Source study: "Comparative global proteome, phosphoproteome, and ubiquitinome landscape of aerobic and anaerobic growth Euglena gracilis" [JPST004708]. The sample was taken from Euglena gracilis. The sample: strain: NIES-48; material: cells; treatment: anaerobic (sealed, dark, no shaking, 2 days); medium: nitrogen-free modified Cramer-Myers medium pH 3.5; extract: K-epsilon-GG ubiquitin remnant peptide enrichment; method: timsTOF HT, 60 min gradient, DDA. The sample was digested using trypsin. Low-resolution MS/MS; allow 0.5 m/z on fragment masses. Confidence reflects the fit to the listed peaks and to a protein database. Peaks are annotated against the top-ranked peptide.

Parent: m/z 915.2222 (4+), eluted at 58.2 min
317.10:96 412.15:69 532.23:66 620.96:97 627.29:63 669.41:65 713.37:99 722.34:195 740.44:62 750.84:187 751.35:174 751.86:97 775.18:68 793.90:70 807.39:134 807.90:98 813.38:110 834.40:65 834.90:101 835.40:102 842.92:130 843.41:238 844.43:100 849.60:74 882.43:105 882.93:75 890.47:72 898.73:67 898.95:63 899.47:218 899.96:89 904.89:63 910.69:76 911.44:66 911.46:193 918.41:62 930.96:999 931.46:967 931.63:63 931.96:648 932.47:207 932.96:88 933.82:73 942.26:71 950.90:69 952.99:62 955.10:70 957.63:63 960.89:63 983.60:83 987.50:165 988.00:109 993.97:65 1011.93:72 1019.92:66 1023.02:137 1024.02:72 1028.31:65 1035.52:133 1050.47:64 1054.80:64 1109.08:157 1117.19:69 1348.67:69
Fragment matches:
mz,ion
882.43,y15++
930.96,y16++ +P
1023.02,y18++ +AL
722.34,b13++
750.84,b14++ +G
807.39,b15++ +I
843.41,b16++ +A
899.96,b17++ +L
813.38,b7-NH3+
890.47,b17-H2O++
987.50,y17++ or b19-H2O++
Possible identities:
1. QGLDM[Oxidation]LRPVGTC[Carbamidomethyl]VGIALPPGEFSVDLFSM[Oxidation]ILHR [strong]
Modified residues: oxidation on M5, carbamidomethylation on C12 and oxidation on M29 | Formula: C162H261N43O47S3 | Monoisotopic mass: 3656.8517 Da | Share of listed intensity explained: 28% | Bond coverage: 6 of 32 | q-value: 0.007 | Protein: alcohol dehydrogenase (Adh, B8QU18) | Residues: 253-285 | Precursor neutral mass: 3656.860 Da | Residues the ladder does not order: Q1-V13, P19-R33